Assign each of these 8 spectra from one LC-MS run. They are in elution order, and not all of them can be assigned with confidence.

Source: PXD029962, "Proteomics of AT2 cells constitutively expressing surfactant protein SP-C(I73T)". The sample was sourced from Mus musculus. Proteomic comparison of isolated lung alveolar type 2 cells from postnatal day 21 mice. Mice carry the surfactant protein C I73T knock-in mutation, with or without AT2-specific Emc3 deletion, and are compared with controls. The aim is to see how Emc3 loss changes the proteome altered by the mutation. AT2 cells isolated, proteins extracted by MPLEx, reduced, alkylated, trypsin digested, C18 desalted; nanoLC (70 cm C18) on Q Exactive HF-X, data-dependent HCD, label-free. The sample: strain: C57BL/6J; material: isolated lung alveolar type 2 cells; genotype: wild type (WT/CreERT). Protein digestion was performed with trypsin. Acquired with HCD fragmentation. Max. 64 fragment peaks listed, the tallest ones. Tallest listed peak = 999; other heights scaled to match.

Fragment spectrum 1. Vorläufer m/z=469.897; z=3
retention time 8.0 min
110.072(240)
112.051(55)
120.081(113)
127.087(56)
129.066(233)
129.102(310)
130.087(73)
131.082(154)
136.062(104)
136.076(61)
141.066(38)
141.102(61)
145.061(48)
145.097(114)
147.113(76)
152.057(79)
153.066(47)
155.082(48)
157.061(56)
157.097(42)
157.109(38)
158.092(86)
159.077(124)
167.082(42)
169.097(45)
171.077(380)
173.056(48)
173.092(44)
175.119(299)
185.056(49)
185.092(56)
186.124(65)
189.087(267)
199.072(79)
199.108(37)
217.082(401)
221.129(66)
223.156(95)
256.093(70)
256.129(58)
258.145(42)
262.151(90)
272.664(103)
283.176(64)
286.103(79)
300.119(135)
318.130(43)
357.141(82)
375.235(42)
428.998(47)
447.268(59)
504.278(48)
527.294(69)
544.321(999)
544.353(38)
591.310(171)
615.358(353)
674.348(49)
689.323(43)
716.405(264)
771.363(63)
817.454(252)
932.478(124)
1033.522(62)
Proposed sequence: TDSATDTTAPK(cam)SR
Assignment confidence: 90%
Next best: nothing close
Backbone bonds with an ion: 10 of 12 | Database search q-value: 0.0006 | Taxon: Mus musculus
Matched peaks: 175.119 [y(1)] | 262.151 [y(2)] | 447.268 [y(3)] | 544.321 [y(4)] | 272.664 [y(4)^2+] | 615.358 [y(5)] | 716.405 [y(6)] | 817.454 [y(7)] | 932.478 [y(8)] | 1033.522 [y(9)] | 217.082 [b(2)] | 157.109 [y(1)-18] | 158.092 [y(1)-17] | 527.294 [y(4)-17] | 199.072 [b(2)-18] | 286.103 [b(3)-18] | 357.141 [b(4)-18] | 189.087 [a(2)] | 131.082 [internal SA-28] | 141.066 [internal SA-18] | 141.102 [internal AP-28] | 145.097 [internal AT-28] | 155.082 [internal AT-18] | 159.077 [internal SA] | 169.097 [internal AP] | 173.092 [internal AT] | 283.176 [internal PK(cam)] | 300.119 [internal TDT-18] | 318.130 [internal TDT]

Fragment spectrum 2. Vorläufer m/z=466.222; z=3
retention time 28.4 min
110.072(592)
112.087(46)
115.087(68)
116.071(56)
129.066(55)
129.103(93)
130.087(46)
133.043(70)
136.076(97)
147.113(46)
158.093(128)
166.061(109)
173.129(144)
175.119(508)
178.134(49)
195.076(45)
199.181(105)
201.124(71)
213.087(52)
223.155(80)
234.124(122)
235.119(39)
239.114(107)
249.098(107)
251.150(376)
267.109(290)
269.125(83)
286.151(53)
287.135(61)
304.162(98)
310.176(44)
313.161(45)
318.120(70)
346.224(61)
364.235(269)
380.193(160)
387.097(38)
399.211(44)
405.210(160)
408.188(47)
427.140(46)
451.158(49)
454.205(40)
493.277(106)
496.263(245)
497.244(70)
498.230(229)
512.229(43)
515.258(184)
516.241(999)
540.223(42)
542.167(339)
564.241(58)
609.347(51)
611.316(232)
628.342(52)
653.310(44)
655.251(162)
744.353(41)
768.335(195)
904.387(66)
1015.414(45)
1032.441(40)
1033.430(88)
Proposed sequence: ILHEC(cam)DLQ(-nh3)TER
Assignment confidence: 60%
Next best: IHLEC(cam)DLQ(-nh3)TER [10%]
Two adjacent residues could be the other way round.
Matched peaks, assuming the first: 175.119 [y(1)] | 304.162 [y(2)] | 405.210 [y(3)] | 516.241 [y(4)] | 744.353 [y(6)] | 904.387 [y(7)] | 1033.430 [y(8)] | 364.235 [b(3)] | 493.277 [b(4)] | 653.310 [b(5)] | 768.335 [b(6)] | 158.093 [y(1)-17] | 286.151 [y(2)-18] | 287.135 [y(2)-17] | 498.230 [y(4)-18] | 611.316 [y(5)-18] | 1015.414 [y(8)-18] | 346.224 [b(3)-18] | 199.181 [a(2)] | 195.076 [internal Q(-nh3)T-18] | 213.087 [internal Q(-nh3)T] | 223.155 [internal LH-28] | 239.114 [internal HE-28] | 249.098 [internal HE-18] | 251.150 [internal LH] | 267.109 [internal HE] | 380.193 [internal LHE] | 427.140 [internal HEC(cam)] | 540.223 [internal LHEC(cam)] | 542.167 [internal HEC(cam)D] | 110.072 [immonium H] | 112.087 [immonium R-17] | 133.043 [immonium C(cam)]

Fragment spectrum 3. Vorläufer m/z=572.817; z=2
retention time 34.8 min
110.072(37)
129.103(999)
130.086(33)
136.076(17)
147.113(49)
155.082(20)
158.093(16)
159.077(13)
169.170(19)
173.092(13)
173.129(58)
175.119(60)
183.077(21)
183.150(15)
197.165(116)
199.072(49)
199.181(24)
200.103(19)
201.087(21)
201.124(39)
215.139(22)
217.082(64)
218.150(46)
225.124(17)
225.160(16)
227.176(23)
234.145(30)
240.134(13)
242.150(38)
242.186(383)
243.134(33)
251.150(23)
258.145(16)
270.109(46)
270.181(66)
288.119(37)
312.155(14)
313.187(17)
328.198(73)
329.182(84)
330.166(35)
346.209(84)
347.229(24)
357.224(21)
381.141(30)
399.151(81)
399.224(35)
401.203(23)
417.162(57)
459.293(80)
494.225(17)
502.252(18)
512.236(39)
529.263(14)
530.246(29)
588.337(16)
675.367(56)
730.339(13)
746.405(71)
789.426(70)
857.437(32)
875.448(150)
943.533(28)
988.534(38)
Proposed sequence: (cam)-VIEASEIQAK
Assignment confidence: 90%
Next best: nothing close
Backbone bonds with an ion: 9 of 9 | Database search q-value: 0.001
Matched peaks: 147.113 [y(1)] | 218.150 [y(2)] | 346.209 [y(3)] | 459.293 [y(4)] | 588.337 [y(5)] | 675.367 [y(6)] | 746.405 [y(7)] | 875.448 [y(8)] | 988.534 [y(9)] | 270.181 [b(2)] | 399.224 [b(3)] | 130.086 [y(1)-17] | 201.124 [y(2)-17] | 328.198 [y(3)-18] | 329.182 [y(3)-17] | 857.437 [y(8)-18] | 129.103 [a(1)] | 242.186 [a(2)] | 159.077 [internal AS] | 173.092 [internal EA-28] | 183.077 [internal EA-18] | 199.072 [internal SE-18] | 200.103 [internal QA] | 201.087 [internal EA] | 215.139 [internal IE-28] | 217.082 [internal SE] | 225.124 [internal IE-18] | 242.150 [internal IQ] | 243.134 [internal IE] | 270.109 [internal EAS-18] | 288.119 [internal EAS] | 312.155 [internal SEI-18] | 313.187 [internal IQA] | 330.166 [internal SEI] | 401.203 [internal IEAS] | 417.162 [internal EASE]

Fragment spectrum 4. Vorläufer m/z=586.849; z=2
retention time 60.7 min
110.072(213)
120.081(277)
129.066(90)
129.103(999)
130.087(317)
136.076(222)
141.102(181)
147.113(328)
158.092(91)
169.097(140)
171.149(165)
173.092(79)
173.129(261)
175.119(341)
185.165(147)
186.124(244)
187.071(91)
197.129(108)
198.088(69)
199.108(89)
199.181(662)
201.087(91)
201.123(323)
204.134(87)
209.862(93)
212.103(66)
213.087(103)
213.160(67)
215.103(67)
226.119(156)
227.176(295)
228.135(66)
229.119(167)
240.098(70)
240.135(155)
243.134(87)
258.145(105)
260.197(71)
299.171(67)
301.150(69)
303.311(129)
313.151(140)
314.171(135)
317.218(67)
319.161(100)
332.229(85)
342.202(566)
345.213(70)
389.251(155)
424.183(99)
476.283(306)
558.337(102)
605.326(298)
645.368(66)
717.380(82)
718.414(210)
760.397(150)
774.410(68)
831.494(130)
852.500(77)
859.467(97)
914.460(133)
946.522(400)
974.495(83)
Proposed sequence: ILDLIESGK(cam)K
Assignment confidence: 75%
Next best: nothing close
Matched peaks: 147.113 [y(1)] | 332.229 [y(2)] | 389.251 [y(3)] | 476.283 [y(4)] | 605.326 [y(5)] | 718.414 [y(6)] | 831.494 [y(7)] | 946.522 [y(8)] | 227.176 [b(2)] | 342.202 [b(3)] | 129.103 [y(1)-18] | 130.087 [y(1)-17] | 199.181 [a(2)]

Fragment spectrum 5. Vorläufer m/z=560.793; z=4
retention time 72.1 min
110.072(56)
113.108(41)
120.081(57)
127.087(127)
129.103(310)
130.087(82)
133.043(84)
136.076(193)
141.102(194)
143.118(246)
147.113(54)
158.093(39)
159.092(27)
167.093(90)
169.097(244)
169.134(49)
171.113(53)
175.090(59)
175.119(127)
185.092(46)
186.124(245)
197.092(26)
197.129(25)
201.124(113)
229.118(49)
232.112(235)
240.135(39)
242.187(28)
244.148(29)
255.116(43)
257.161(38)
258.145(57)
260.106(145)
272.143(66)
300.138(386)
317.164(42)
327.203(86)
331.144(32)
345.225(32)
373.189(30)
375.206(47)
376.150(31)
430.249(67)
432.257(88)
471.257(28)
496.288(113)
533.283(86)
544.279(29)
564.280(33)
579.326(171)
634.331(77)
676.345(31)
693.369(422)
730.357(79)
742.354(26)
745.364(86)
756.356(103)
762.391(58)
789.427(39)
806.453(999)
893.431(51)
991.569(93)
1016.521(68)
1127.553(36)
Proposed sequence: AVC(cam)VLKGDGPVQGTIH(cam)FEQK
Assignment confidence: 35%
Next best: AVC(cam)VLKGDGPVQGTIHFE(cam)QK [5%]
Too few site-determining ions to place the modification firmly.
Matched peaks, assuming the first: 147.113 [y(1)] | 745.364 [y(5)] | 373.189 [y(5)^2+] | 1016.521 [y(8)] | 171.113 [b(2)] | 331.144 [b(3)] | 129.103 [y(1)-18] | 130.087 [y(1)-17] | 257.161 [y(2)-18] | 258.145 [y(2)-17] | 1127.553 [y(9)-17] | 564.280 [y(9)-17^2+] | 143.118 [a(2)] | 110.072 [immonium H] | 120.081 [immonium F] | 133.043 [immonium C(cam)]

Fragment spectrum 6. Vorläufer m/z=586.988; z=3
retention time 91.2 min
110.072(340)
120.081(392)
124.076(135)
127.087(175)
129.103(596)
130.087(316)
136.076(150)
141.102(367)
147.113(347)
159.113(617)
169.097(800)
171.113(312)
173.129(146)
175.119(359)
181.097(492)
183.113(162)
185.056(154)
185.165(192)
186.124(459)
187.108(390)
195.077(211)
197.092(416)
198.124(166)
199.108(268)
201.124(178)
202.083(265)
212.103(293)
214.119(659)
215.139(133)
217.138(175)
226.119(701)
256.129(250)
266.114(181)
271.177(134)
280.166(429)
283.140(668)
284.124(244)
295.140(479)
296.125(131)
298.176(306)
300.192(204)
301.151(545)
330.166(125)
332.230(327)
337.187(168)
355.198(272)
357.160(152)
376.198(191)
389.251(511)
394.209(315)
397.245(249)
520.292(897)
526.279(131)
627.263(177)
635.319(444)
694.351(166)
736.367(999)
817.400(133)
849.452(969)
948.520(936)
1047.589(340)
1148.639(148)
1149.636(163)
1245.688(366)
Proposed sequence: VNSVNPTVVLTDMGK(cam)K
Assignment confidence: 75%
Next best: nothing close
Matched peaks: 147.113 [y(1)] | 332.230 [y(2)] | 389.251 [y(3)] | 520.292 [y(4)] | 635.319 [y(5)] | 736.367 [y(6)] | 849.452 [y(7)] | 948.520 [y(8)] | 1047.589 [y(9)] | 1148.639 [y(10)] | 1245.688 [y(11)] | 214.119 [b(2)] | 301.151 [b(3)] | 129.103 [y(1)-18] | 130.087 [y(1)-17] | 197.092 [b(2)-17] | 283.140 [b(3)-18] | 284.124 [b(3)-17] | 694.351 [b(7)-18] | 186.124 [a(2)] | 159.113 [internal SV-28] | 169.097 [internal SV-18] | 171.113 [internal PT-28] | 173.129 [internal TV-28] | 181.097 [internal PT-18] | 183.113 [internal TV-18] | 187.108 [internal SV] | 199.108 [internal PT] | 201.124 [internal TV] | 202.083 [internal NS] | 212.103 [internal NP] | 215.139 [internal LT] | 280.166 [internal PTV-18] | 298.176 [internal PTV] | 300.192 [internal TVV] | 330.166 [internal LTD] | 397.245 [internal PTVV] | 1149.636 [y(10) isotope]

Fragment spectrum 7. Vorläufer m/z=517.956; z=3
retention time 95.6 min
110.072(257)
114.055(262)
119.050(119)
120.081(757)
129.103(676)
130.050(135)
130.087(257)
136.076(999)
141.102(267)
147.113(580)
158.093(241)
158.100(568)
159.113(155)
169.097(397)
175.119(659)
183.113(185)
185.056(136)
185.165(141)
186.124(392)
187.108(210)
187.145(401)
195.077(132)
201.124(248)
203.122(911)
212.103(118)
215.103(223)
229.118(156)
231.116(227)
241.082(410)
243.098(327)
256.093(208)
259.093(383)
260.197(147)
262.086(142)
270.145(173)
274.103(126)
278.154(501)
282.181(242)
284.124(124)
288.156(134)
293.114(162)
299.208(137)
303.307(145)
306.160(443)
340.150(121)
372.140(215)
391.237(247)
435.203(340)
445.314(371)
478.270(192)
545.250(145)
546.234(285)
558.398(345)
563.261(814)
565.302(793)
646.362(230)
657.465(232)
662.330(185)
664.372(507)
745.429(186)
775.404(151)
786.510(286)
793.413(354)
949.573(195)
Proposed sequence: MVVDSAYEVIK(cam)LK
Assignment confidence: 75%
Next best: nothing close
Matched peaks: 147.113 [y(1)] | 260.197 [y(2)] | 445.314 [y(3)] | 558.398 [y(4)] | 657.465 [y(5)] | 786.510 [y(6)] | 949.573 [y(7)] | 231.116 [b(2)] | 129.103 [y(1)-18] | 130.087 [y(1)-17] | 203.122 [a(2)] | 256.093 [internal DSA-18] | 274.103 [internal DSA] | 136.076 [immonium Y]

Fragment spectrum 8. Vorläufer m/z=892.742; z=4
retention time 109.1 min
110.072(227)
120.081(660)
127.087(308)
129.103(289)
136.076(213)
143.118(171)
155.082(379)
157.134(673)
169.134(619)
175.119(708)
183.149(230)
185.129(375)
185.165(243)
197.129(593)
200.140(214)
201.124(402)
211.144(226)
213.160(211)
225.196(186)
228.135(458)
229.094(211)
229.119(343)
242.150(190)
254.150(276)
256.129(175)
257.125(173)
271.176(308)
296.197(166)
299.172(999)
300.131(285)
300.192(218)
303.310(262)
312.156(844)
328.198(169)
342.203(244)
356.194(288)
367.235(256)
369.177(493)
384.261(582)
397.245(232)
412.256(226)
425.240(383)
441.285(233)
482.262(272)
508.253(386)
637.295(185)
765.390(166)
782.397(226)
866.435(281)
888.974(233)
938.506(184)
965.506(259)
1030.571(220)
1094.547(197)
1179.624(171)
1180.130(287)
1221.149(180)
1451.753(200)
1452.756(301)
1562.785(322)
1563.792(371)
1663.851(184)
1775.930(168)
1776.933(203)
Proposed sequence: not identified